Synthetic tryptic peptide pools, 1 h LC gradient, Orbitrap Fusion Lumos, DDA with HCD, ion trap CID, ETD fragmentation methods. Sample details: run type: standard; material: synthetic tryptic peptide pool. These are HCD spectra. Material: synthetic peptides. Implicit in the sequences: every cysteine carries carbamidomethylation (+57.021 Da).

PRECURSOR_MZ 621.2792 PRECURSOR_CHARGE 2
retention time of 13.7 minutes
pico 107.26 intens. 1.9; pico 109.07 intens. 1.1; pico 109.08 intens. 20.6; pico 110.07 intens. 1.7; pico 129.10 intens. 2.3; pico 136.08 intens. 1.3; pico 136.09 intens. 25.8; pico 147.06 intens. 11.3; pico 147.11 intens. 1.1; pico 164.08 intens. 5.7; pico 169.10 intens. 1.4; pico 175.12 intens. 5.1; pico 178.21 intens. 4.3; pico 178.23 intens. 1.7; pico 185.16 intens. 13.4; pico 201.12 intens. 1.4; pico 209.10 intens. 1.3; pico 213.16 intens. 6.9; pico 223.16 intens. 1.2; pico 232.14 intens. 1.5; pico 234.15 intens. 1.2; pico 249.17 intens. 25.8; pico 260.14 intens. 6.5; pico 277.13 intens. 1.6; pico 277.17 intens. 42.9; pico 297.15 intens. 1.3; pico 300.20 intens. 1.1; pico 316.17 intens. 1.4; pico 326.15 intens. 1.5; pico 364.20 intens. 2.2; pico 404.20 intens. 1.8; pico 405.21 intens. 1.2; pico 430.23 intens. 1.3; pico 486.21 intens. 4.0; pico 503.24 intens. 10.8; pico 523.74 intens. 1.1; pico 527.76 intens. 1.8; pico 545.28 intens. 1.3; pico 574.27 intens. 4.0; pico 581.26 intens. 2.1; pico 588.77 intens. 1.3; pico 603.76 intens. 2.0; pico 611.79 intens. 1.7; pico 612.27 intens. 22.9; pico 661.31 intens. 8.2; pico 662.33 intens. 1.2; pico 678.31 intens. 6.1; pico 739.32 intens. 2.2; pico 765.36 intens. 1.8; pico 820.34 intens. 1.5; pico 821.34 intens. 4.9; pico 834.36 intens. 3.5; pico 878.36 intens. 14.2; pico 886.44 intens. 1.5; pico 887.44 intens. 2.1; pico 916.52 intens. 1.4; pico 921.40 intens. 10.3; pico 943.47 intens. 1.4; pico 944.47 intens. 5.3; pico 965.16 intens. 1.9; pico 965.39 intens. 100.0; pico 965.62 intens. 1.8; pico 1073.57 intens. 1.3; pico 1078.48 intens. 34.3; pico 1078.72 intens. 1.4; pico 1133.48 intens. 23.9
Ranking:
1. (+26)-HLSGCSAPACR (80%)
Measured neutral mass: 1240.544 Da
Ions assigned:
* 175.12 = y(1)
* 503.24 = y(4)
* 574.27 = y(5)
* 661.31 = y(6)
* 821.34 = y(7)
* 878.36 = y(8)
* 965.39 = y(9)
* 1078.48 = y(10)
* 164.08 = b(1)
* 277.17 = b(2)
* 364.20 = b(3)
* 581.26 = b(5)
* 739.32 = b(7)
* 486.21 = y(4)-NH3
* 136.09 = a(1)
* 249.17 = a(2)
* 612.27 = p-H2O²⁺
* 169.10 = internal AP
* 201.12 = internal LS
* 110.07 = immonium H